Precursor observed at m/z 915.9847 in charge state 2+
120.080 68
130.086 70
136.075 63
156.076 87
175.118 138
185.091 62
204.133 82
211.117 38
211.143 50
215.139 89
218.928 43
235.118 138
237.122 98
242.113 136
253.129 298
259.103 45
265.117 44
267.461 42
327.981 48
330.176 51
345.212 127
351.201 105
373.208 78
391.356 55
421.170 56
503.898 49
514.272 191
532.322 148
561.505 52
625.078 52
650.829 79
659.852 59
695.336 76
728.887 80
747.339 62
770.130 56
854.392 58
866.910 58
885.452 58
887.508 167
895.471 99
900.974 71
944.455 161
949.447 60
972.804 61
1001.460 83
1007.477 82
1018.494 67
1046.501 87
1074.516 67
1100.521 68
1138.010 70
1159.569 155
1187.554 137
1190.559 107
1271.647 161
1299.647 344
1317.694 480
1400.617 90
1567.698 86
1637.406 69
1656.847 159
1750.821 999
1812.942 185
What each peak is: 1317.694 (y(12)), 1299.647 (b(14)), 514.272 (b(6)), 887.508 (y(8)), 944.455 (b(10)), 1271.647 (a(14)), 1656.847 (b(17)), 532.322 (y(4)), 175.118 (y(1)), 728.887 (y(13)-NH3^2+), 120.080 (Imm-F), 259.103 (b(4))
Putative peptide: SGGGVRPGFEGGQLPLFR [90%]
PTMs: none; Formula: C82H127N25O23; Calculated monoisotopic mass: 1829.9537 Da; Intensity explained: 29%; Protein match: Large ribosomal subunit protein uL15 (rplO, P0A0F5); Position in protein: 42-59; Order not fixed by the main ion series: S1-G4, V5-R6, P7-E10, G11-L14, P15-F17

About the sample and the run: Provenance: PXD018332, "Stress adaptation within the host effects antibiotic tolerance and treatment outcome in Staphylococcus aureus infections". The sample was prepared from Staphylococcus aureus. The sample: extract: insoluble protein fraction, trypsin digest. The enzyme used for digestion was trypsin. The mass spectrometer used for acquisition was Q Exactive.